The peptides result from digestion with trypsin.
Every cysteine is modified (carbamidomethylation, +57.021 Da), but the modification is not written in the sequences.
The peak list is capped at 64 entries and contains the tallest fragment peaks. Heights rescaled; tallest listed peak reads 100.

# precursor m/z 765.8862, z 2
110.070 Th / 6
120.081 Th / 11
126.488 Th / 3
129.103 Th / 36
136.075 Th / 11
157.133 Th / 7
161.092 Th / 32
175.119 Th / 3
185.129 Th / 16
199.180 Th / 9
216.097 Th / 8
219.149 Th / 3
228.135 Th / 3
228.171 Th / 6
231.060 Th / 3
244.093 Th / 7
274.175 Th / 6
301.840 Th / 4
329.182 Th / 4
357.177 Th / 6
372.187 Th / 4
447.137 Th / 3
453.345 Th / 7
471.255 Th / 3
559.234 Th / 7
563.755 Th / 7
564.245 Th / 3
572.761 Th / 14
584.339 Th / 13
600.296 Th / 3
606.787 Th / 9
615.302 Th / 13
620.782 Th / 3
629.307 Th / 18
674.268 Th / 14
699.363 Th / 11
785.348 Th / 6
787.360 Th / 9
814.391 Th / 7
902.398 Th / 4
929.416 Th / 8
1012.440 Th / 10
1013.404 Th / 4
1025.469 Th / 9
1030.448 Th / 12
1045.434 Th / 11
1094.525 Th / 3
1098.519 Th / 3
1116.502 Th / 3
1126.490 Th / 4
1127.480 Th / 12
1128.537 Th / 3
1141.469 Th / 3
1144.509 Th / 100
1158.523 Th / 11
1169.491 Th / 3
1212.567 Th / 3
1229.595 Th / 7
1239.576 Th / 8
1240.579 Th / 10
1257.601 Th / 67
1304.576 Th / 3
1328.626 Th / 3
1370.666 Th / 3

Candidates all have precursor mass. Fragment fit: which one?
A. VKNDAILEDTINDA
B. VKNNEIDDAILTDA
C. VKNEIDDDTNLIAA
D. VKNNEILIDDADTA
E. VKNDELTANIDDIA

Which one? C, VKNEIDDDTNLIAA. A count of matched b and y ions gives 1 for A, 1 for B, 13 for C, 1 for D and 3 for E.

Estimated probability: 0.98
Interpreted peaks: 161.092 is y2, 274.175 is y3, 228.171 is b2, 471.255 is b4, 584.339 is b5, 699.363 is b6, 814.391 is b7, 929.416 is b8, 1144.509 is b10, 572.761 is b10(2+), 1257.601 is b11, 629.307 is b11(2+), 1370.666 is b12, 1126.490 is b10-H2O, 1127.480 is b10-NH3, 563.755 is b10-H2O(2+), 564.245 is b10-NH3(2+), 1239.576 is b11-H2O, 1240.579 is b11-NH3, 620.782 is b11-NH3(2+), 1229.595 is a11, 157.133 is int(IA-CO), 185.129 is int(IA), 216.097 is int(TN), 228.135 is int(NL), 231.060 is int(DD), 244.093 is int(NE), 329.182 is int(TNL), 357.177 is int(NEI), 372.187 is int(KNE), 447.137 is int(DDDT)